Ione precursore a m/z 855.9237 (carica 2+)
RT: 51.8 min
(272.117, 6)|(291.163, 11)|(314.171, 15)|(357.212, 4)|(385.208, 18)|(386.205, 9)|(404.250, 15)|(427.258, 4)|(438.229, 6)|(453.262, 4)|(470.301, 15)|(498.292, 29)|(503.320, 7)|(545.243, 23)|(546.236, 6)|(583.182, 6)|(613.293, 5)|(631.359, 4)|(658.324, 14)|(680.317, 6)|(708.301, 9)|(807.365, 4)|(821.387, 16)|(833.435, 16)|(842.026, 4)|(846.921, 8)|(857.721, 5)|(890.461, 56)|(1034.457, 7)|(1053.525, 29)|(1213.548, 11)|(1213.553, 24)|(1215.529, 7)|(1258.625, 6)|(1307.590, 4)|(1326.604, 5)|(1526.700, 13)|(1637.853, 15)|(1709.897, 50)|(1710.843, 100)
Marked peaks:
291.163: y3
404.250: y4
503.320: y5
833.435: y8
890.461: y9
1053.525: y10
1213.553: y11
1526.700: y14
314.171: b3
385.208: b4
498.292: b5
658.324: b6
821.387: b7
1307.590: b12
357.212: a4
470.301: a5
846.921: precursor-H2O++
1710.843: precursor
Putative IDs:
#1 LAEAIC(+57.02)YGSDQVISGK: 65%
#2 IAEAIC(+57.02)YGSDQVISGK: 35%
I/L variants: identical fragment masses.
Measured neutral mass: 1709.833 Da

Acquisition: The sample comes from Flavobacterium johnsoniae. Experimental condition: medium: CYE medium. Digestion enzyme: trypsin. MS instrument: timsTOF Pro.